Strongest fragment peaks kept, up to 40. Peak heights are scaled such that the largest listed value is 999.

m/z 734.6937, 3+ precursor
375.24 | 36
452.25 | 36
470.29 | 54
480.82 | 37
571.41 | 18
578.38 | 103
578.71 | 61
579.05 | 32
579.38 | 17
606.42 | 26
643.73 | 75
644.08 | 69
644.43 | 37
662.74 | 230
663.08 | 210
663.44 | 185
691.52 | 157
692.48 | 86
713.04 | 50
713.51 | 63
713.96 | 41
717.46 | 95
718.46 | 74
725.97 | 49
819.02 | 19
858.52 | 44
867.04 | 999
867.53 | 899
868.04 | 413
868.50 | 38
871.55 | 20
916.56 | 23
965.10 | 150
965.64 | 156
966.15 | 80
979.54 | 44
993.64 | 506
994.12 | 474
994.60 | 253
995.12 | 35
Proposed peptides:
1. SEGPVPAEQFRNSEGELEVK, 90%
Calculated mass: 2201.0600 Da
Matched intensity: 37%
Protein's organism: Acidithiobacillus caldus
Residues the ladder does not order: S1-E2, P6-L17, E18-K20
Assigned peaks: 375.24 -> y3; 452.25 -> b5-18; 578.38 -> y15(3+); 662.74 -> y18(3+); 691.52 -> b13-18(2+); 867.04 -> y15(2+); 916.56 -> y16(2+); 965.10 -> y17(2+); 993.64 -> y18(2+)

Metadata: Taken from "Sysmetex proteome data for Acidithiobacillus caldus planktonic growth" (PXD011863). Sample from Acidithiobacillus caldus. Conditions of this sample: material: planktonic cells. Enzymatic digestion was performed using trypsin. Spectrometer: LTQ Orbitrap Elite. Fragments were measured at unit resolution, so match them within 0.5 m/z.